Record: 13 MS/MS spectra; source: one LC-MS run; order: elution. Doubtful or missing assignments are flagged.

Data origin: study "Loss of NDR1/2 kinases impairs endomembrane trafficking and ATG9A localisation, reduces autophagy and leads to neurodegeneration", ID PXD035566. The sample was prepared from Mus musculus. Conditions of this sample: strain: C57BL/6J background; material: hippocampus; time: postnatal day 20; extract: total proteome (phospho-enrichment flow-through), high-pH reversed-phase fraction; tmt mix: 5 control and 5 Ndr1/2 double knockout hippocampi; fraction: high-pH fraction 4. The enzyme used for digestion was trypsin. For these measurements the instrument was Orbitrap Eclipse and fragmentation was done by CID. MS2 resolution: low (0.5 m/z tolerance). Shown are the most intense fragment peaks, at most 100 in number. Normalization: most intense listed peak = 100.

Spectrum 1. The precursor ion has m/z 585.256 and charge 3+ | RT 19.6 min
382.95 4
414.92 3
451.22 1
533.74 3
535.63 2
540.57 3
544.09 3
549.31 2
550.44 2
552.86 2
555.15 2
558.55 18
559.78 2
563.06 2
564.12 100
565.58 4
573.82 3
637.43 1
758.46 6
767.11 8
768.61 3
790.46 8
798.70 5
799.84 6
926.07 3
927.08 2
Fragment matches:
414.92: y6^2
790.46: b10^2
Candidate: (+229.16)-C(+57.02)SC(+57.02)C(+57.02)EM(+15.99)NVHRR (highly likely)
Bond coverage: 2 of 10; Order not fixed by the main ion series: C1-E5, M6-R10

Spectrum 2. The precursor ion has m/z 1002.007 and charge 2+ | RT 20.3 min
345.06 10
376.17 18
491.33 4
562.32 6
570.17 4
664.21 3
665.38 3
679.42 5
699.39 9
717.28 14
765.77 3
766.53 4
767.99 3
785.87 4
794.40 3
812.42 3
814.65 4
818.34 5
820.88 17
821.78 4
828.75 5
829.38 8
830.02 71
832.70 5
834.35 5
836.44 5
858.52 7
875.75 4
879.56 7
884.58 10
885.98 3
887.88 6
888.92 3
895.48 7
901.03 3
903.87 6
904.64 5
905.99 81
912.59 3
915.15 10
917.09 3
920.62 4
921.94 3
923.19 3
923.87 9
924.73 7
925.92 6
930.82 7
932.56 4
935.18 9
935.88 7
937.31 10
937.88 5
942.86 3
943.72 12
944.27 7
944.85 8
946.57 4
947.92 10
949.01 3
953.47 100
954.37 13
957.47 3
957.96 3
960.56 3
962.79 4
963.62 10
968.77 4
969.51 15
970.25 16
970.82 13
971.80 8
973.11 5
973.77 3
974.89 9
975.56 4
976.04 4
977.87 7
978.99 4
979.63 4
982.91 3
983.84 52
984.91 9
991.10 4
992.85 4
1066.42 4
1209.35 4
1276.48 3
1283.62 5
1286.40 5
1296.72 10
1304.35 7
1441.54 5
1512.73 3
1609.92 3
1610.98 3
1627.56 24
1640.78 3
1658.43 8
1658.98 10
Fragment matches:
345.06: b1
376.17: y1
491.33: y2
562.32: y3
570.17: b3
679.42: a4
699.39: y4
717.28: y11^2
794.40: b5
818.34: y5-18
820.88: y13-18^2
830.02: y13^2
836.44: y5
937.31: y6
1066.42: b8
1296.72: y10
1441.54: b11
1512.73: b12
1627.56: b13
1640.78: y13-18
1658.98: y13
Candidate: (+229.16)-DPQHSSNATHHADK(+229.16) (almost certain)
Bond coverage: 10 of 13; Order not fixed by the main ion series: P2-Q3, S6-A8

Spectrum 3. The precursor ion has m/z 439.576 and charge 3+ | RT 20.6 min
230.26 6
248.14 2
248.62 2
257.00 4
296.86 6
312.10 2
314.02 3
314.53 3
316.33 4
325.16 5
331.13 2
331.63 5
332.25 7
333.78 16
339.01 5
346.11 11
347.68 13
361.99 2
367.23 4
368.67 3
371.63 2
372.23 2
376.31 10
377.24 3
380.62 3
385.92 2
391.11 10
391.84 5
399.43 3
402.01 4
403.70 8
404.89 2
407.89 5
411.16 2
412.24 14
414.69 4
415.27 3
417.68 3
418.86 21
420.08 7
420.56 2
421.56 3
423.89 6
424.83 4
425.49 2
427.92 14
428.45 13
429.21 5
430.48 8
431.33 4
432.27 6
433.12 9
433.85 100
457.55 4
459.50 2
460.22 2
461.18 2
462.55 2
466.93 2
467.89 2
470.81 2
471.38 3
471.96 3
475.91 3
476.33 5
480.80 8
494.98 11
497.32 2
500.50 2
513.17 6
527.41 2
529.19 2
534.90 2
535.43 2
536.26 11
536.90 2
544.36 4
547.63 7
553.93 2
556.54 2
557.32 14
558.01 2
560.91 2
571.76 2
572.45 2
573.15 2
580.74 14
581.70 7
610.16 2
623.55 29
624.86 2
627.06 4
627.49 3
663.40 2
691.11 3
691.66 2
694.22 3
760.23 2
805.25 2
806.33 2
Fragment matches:
347.68: b4^2
376.31: y1
377.24: y1 M+1
391.11: b5^2
412.24: b2-17
433.85: p-18^3
536.26: y2
557.32: b3
623.55: y3
Candidate: (+229.16)-AQQHSC(+57.02)K(+229.16) (highly likely)
Bond coverage: 4 of 6; Order not fixed by the main ion series: A1-Q3

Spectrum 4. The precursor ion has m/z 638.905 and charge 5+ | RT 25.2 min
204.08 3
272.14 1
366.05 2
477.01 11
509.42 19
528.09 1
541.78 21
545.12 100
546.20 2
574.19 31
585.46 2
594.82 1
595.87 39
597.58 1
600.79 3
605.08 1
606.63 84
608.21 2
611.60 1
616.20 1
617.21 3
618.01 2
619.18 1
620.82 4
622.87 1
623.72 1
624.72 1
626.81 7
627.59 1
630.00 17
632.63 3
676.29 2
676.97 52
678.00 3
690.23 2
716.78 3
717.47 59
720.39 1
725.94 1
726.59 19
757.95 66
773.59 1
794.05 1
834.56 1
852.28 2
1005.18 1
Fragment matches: no assignments
Candidate: no confident match

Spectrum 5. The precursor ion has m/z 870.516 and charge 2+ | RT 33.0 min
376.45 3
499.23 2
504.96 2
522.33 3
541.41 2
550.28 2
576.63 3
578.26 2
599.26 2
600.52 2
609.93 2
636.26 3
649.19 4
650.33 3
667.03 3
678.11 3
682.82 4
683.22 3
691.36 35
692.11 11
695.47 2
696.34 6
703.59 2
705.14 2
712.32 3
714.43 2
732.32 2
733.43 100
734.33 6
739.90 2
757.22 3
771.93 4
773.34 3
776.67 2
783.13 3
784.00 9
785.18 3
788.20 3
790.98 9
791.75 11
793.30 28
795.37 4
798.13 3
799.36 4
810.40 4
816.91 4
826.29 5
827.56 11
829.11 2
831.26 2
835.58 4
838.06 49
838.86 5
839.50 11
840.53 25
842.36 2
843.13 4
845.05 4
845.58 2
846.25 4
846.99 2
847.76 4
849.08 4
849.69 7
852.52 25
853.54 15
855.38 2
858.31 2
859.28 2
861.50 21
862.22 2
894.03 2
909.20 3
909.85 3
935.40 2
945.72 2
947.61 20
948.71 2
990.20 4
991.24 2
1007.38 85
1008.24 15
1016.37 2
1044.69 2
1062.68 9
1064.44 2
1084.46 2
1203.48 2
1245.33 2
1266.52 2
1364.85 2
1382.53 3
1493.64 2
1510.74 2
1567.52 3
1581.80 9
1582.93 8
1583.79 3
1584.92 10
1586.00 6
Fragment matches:
522.33: b2
691.36: y7^2
733.43: y2
734.33: y2 M+1
793.30: b4
861.50: p-18^2
947.61: y4
948.71: y4 M+1
1007.38: b6
1008.24: b6 M+1
1062.68: y5
Candidate: (+229.16)-EYRDVDK(+229.16)K(+229.16) (more likely than not)

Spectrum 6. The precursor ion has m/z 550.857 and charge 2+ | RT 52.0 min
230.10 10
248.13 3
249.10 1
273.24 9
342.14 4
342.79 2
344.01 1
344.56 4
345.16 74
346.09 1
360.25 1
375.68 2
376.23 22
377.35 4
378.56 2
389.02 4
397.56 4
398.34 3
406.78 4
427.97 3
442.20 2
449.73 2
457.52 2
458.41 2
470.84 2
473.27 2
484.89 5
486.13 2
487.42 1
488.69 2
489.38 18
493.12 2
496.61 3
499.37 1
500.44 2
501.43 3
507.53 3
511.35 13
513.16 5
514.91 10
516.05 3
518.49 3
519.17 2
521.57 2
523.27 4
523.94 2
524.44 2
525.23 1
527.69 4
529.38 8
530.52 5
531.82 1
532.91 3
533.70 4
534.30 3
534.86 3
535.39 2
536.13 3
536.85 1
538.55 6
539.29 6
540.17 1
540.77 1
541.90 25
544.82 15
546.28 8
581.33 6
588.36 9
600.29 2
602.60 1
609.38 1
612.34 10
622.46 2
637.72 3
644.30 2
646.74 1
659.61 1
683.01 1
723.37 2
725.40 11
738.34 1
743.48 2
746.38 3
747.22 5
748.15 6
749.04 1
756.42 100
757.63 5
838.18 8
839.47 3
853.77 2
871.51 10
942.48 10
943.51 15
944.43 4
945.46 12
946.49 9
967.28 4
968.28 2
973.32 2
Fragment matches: no assignments
Candidate: no confident match

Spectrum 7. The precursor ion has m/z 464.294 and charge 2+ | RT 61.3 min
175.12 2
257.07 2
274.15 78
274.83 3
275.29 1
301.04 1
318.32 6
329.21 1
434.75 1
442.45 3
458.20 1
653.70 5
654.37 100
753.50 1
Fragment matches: no assignments
Candidate: unknown

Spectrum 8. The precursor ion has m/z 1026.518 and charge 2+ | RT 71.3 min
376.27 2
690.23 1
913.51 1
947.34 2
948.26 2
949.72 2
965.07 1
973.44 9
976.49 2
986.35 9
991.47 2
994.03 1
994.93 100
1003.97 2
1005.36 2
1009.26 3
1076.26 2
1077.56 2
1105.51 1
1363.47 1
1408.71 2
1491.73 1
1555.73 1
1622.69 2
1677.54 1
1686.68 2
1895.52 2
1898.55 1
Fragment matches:
690.23: y4
948.26: a6
1077.56: a7
Candidate: (+229.16)-HMM(+15.99)AFIEQEANEK(+229.16) (about even); alternatively (+229.16)-HM(+15.99)MAFIEQEANEK(+229.16) (about even)
Positional isomers that this scan does not fully resolve.

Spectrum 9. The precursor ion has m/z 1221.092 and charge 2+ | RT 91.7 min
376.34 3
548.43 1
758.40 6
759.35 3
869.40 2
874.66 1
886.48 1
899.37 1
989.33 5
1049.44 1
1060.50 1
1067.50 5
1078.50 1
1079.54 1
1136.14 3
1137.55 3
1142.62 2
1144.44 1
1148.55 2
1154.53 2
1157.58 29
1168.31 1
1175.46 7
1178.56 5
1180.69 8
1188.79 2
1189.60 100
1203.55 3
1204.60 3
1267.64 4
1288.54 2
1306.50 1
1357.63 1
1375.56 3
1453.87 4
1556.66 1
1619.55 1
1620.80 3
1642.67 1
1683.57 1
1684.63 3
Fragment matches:
376.34: y1
758.40: y5
759.35: y5 M+1
886.48: y6
1178.56: a8
1375.56: b10-17
Candidate: (+229.16)-M(+15.99)MEYGTTM(+15.99)VSYQPLGDK(+229.16) (about even); alternatively (+229.16)-M(+15.99)M(+15.99)EYGTTMVSYQPLGDK(+229.16) (less likely); alternatively (+229.16)-MM(+15.99)EYGTTM(+15.99)VSYQPLGDK(+229.16) (less likely)
Positional isomers that this scan does not fully resolve.

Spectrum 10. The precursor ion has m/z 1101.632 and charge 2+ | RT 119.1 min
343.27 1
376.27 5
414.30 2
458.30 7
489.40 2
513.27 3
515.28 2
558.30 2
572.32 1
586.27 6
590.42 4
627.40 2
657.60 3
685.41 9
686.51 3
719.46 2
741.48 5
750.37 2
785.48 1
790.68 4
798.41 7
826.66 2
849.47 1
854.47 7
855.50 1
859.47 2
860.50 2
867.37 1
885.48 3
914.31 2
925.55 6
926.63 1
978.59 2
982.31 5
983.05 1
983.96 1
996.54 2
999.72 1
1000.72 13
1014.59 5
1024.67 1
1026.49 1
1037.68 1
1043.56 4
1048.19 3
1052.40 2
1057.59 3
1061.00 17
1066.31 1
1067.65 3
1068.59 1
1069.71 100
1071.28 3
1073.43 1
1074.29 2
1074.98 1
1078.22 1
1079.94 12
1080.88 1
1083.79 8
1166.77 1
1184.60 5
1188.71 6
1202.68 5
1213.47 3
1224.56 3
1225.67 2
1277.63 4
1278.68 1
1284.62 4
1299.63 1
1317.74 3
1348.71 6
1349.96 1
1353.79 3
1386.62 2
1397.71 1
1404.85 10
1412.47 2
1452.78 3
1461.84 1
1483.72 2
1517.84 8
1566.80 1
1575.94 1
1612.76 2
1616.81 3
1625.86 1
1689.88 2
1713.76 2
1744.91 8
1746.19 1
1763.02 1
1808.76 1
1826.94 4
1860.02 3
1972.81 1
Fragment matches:
376.27: y1
458.30: b2
489.40: y2
586.27: b4
590.42: y3
685.41: b5
686.51: b5 M+1
719.46: y4
790.68: y5
798.41: b6
885.48: b7
1000.72: y7
1014.59: b8
1184.60: b10-18
1188.71: y9
1202.68: b10
1317.74: y10
1404.85: y11
1517.84: y12
1612.76: b14
1616.81: y13
1744.91: y15
1826.94: b16
1860.02: y16
Candidate: (+229.16)-IDGAVISESTPIAETIK(+229.16) (almost certain)
Bond coverage: 13 of 16; Order not fixed by the main ion series: G3-A4, S9-T10, P11-I12

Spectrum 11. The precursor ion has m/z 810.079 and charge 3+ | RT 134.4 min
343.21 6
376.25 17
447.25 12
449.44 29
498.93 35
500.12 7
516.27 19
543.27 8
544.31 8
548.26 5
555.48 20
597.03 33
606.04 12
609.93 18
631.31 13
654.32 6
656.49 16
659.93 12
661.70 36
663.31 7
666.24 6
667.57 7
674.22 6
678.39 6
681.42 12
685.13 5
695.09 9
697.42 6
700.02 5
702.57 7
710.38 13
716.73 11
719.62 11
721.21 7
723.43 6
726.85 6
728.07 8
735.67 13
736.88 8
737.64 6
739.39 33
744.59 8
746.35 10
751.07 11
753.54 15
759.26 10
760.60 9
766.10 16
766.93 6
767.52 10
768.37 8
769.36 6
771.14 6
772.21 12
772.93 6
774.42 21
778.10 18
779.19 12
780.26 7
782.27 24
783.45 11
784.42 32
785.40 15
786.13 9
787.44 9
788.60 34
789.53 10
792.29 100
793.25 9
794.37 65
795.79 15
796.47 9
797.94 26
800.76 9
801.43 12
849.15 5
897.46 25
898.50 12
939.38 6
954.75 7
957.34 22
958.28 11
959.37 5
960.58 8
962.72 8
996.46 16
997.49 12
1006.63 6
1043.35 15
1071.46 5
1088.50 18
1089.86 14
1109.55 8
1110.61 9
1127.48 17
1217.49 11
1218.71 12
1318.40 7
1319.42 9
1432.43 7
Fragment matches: no assignments
Candidate: unidentified

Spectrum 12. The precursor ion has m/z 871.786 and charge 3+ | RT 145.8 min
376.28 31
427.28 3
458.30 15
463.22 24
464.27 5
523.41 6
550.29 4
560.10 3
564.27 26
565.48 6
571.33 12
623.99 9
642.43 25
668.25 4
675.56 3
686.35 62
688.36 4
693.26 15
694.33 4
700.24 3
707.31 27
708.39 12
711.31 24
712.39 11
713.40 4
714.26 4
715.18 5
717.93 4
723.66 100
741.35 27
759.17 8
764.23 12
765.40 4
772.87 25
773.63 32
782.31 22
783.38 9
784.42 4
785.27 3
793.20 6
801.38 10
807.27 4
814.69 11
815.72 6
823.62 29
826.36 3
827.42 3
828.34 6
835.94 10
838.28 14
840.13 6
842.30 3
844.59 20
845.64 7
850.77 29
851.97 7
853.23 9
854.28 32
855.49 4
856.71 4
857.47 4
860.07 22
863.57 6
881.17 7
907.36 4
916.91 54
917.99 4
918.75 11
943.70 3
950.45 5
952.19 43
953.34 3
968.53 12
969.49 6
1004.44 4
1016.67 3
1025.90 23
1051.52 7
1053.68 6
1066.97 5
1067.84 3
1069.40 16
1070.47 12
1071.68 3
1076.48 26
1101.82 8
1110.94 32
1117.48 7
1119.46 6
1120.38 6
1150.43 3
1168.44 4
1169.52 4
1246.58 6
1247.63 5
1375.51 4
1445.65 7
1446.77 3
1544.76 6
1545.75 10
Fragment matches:
376.28: y1
463.22: y2
464.27: y2 M+1
564.27: y3
623.99: b9^2
693.26: y4-18
707.31: b4
708.39: b4 M+1
711.31: y4
712.39: y4 M+1
723.66: b11^2
772.87: b12^2
782.31: y5
783.38: y5 M+1
823.62: b13^2
916.91: b15^2
950.45: y7-18
952.19: b16^2
968.53: y7
969.49: y7 M+1
1004.44: b7
1025.90: b17^2
1051.52: y8-18
1069.40: y8
1070.47: y8 M+1
1076.48: b18^2
1110.94: b19-18^2
1117.48: b8
1168.44: y9
1246.58: b9
1247.63: b9 M+1
1445.65: b11
1446.77: b11 M+1
1544.76: b12
Candidate: (+229.16)-QDSFPISLEQAVTDAAM(+15.99)TSK(+229.16) (almost certain)
Bond coverage: 12 of 19; Order not fixed by the main ion series: Q1-F4, P5-S7, Q10-A11, D14-A15

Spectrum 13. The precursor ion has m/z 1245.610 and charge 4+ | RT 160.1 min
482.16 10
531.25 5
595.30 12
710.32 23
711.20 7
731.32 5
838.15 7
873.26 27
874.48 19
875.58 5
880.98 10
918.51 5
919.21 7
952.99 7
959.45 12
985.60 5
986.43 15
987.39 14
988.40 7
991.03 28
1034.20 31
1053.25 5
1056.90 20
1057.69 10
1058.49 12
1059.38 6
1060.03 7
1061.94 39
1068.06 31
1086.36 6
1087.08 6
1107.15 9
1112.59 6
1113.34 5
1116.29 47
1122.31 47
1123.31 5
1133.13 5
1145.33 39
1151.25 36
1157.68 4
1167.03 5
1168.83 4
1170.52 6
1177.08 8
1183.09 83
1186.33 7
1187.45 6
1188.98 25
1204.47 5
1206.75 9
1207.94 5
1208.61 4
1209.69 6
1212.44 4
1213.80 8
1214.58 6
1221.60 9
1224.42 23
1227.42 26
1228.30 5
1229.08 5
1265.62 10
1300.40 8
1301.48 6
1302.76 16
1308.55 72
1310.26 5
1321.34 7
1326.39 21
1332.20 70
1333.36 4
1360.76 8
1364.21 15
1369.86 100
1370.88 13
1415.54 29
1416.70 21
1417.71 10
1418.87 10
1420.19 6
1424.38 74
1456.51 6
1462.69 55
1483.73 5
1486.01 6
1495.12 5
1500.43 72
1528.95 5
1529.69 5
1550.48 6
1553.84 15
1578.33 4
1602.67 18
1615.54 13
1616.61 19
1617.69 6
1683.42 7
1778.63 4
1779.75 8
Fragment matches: no assignments
Candidate: unassigned